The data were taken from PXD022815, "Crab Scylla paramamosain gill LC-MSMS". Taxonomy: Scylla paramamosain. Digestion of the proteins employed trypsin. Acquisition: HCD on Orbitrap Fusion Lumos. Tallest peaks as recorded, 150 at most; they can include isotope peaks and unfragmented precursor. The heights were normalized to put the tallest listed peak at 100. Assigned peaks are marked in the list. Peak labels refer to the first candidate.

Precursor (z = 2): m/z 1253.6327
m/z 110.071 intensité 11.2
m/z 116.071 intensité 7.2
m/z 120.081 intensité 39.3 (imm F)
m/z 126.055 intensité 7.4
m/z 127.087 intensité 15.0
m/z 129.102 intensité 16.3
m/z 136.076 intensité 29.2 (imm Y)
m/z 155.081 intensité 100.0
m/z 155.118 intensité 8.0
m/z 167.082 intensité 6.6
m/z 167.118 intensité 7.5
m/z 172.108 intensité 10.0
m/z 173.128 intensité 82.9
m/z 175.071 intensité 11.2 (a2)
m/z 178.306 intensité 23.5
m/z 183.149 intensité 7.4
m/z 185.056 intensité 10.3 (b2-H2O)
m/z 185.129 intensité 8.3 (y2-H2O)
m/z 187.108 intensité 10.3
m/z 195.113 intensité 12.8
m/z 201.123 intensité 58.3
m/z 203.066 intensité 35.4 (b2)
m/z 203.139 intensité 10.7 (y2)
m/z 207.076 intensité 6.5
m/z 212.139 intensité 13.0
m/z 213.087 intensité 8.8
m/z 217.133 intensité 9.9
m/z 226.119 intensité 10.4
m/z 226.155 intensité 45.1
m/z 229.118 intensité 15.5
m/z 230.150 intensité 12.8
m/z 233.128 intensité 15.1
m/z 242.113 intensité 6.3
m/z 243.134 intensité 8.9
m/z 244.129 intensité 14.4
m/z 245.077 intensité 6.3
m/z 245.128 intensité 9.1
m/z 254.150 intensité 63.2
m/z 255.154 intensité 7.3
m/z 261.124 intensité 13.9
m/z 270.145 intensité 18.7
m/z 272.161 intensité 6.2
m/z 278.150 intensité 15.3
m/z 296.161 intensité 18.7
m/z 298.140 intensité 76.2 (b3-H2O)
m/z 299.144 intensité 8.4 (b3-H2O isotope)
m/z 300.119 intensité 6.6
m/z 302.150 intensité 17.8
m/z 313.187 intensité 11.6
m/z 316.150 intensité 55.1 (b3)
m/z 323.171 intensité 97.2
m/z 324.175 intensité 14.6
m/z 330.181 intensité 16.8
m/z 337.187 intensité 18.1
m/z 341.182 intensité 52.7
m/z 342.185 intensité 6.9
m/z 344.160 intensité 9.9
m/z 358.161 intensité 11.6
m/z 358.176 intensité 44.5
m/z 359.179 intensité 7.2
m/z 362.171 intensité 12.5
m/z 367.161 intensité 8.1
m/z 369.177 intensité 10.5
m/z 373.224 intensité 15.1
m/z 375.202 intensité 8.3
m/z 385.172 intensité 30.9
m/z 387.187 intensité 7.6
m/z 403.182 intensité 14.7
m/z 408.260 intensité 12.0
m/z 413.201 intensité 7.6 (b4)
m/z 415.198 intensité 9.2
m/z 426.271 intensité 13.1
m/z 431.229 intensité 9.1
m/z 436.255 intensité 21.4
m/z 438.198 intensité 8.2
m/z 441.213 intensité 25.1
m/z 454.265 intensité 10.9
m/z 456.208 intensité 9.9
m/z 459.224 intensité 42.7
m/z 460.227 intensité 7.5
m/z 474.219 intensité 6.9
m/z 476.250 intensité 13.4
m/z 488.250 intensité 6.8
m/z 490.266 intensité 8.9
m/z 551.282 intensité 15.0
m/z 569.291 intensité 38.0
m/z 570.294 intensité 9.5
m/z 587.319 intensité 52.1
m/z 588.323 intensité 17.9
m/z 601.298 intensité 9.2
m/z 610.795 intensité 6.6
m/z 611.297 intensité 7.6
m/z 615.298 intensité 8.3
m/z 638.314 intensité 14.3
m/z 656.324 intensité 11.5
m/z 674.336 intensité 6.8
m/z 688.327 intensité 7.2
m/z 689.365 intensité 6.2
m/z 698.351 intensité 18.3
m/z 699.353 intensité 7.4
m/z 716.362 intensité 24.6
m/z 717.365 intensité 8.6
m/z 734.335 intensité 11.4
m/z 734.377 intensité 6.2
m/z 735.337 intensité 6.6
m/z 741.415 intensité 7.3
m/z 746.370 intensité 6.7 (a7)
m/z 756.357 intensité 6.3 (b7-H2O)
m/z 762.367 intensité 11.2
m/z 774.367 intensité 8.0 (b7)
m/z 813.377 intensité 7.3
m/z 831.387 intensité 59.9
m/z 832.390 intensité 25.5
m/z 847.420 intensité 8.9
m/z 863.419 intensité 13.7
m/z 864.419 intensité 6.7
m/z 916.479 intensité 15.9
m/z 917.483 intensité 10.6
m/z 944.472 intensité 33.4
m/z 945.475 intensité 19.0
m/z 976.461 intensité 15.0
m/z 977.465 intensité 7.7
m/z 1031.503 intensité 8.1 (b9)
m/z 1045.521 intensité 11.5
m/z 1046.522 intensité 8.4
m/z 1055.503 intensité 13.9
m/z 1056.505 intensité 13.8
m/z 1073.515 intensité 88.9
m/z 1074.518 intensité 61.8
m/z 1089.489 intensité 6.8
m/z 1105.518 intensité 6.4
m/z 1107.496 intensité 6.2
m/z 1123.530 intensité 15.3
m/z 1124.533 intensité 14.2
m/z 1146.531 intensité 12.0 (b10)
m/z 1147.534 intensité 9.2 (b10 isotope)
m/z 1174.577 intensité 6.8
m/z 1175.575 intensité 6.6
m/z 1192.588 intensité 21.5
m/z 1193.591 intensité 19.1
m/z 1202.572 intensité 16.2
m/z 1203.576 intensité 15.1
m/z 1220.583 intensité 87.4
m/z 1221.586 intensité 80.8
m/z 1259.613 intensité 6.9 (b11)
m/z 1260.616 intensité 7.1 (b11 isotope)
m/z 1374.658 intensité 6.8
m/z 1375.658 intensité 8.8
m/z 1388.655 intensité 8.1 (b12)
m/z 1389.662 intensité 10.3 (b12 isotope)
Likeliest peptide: DSLPPYTKEDLEFPGVSIDSIAL
How sure: very likely, 90%
Lower-ranked matches: none
Mods: none
Elemental formula: C114H176N24O39
Monoisotopic mass: 2505.2527 Da
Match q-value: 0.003
Protein match: Tyrosinase copper-binding domain-containing protein (O3P69_015363, A0AAW0T582)
Position in protein: 419-441
Organism: Scylla paramamosain
Neutral mass: 2505.251 Da
Termini: one end was not made by the enzyme
Residues the ladder does not order: D1-S2, P5-T7, K8-E9, F13-I21, A22-L23